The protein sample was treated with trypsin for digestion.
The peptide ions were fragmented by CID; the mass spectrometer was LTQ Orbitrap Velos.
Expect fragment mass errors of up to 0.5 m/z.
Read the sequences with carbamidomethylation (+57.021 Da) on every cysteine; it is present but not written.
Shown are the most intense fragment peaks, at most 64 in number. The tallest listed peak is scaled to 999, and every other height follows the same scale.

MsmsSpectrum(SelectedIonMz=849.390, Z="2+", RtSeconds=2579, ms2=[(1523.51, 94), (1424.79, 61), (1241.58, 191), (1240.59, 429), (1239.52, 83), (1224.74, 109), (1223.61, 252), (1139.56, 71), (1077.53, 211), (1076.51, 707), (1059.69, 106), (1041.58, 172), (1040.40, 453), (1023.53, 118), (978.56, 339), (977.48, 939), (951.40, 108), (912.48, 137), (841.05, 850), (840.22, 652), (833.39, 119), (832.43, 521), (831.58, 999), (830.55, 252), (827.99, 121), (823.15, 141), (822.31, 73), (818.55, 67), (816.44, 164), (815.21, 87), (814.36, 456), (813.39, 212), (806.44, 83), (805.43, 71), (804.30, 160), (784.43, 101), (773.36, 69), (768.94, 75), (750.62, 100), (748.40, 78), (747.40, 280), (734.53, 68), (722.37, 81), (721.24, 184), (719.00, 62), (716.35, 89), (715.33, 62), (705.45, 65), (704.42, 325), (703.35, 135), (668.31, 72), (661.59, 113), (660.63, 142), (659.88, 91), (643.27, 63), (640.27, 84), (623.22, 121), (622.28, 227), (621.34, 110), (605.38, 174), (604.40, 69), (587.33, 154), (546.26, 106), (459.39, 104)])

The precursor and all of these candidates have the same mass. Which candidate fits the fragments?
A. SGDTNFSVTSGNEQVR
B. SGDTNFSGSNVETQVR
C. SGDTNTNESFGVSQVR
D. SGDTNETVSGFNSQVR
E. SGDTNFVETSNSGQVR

E, SGDTNFVETSNSGQVR. For the b and y ions, the match counts are 6 for A, 6 for B, 4 for C, 8 for D and 14 for E.

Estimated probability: 0.99
Assignments:
m/z 459.39: y4
m/z 546.26: y5
m/z 747.40: y7
m/z 977.48: y9
m/z 1076.51: y10
m/z 1223.61: y11
m/z 622.28: b6
m/z 721.24: b7
m/z 951.40: b9
m/z 1239.52: b12
m/z 1424.79: b14
m/z 643.27: y6-NH3
m/z 605.38: b6-NH3
m/z 703.35: b7-H2O
m/z 822.31: a8
m/z 840.22: precursor-H2O++
m/z 623.22: b6 isotope
m/z 722.37: b7 isotope
m/z 748.40: y7 isotope
m/z 978.56: y9 isotope
m/z 1077.53: y10 isotope
m/z 1224.74: y11 isotope